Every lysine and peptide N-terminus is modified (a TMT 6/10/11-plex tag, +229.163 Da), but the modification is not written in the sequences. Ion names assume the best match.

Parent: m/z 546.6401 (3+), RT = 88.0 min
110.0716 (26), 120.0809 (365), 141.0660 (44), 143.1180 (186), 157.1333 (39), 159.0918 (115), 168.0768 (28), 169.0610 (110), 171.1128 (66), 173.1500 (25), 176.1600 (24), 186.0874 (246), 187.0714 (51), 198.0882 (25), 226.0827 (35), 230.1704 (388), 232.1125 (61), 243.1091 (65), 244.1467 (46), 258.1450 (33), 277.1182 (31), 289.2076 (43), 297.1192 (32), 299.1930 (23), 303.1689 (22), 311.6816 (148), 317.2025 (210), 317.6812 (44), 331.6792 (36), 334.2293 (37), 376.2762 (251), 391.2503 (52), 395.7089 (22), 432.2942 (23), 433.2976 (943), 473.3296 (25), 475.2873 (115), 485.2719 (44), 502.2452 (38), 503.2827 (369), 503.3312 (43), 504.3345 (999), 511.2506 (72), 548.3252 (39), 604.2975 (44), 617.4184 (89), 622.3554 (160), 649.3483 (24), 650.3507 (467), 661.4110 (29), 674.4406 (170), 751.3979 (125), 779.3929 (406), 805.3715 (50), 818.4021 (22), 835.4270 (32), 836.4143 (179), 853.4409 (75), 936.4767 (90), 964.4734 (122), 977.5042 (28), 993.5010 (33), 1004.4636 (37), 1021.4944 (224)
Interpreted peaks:
| m/z | ion |
|---|---|
| 120.0809 | F immonium |
| 143.1180 | GL-CO internal |
| 159.0918 | W immonium |
| 169.0610 | EG-H2O internal |
| 171.1128 | GL internal |
| 186.0874 | GQ internal |
| 187.0714 | EG internal |
| 230.1704 | intact tag |
| 243.1091 | GQG internal |
| 277.1182 | FE internal |
| 289.2076 | a1 |
| 317.2025 | b1 |
| 376.2762 | y1 |
| 433.2976 | y2 |
| 475.2873 | a2 |
| 485.2719 | b2-H2O |
| 503.2827 | b2 |
| 504.3345 | y3 |
| 617.4184 | y4 |
| 622.3554 | a3 |
| 650.3507 | b3 |
| 674.4406 | y5 |
| 751.3979 | a4 |
| 779.3929 | b4 |
| 818.4021 | b5-H2O |
| 836.4143 | b5 |
| 936.4767 | a6 |
| 964.4734 | b6 |
| 993.5010 | a7 |
| 1004.4636 | b7-NH3 |
| 1021.4944 | b7 |
Rank 1: SWFEGQGLAGK (99%)
Mods: only the fixed ones; Elemental formula: C70[13C]8H118N16[15N]2O20; Theoretical neutral mass: 1636.8979 Da; Precursor error: +0.4 ppm; Matched intensity: 84%; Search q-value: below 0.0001; Residues whose order the peaks leave open: none

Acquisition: Organism(s): Homo sapiens. FASP trypsin digestion, 6-plex TMT labelling, HPLC peptide fractionation, TiO2 phosphopeptide enrichment; nano-LC (EASY-nLC 1000) C18 gradient with formic acid/acetonitrile, Orbitrap Exploris 480, DDA top-15 HCD. Enzyme: trypsin. Fragmentation | HCD.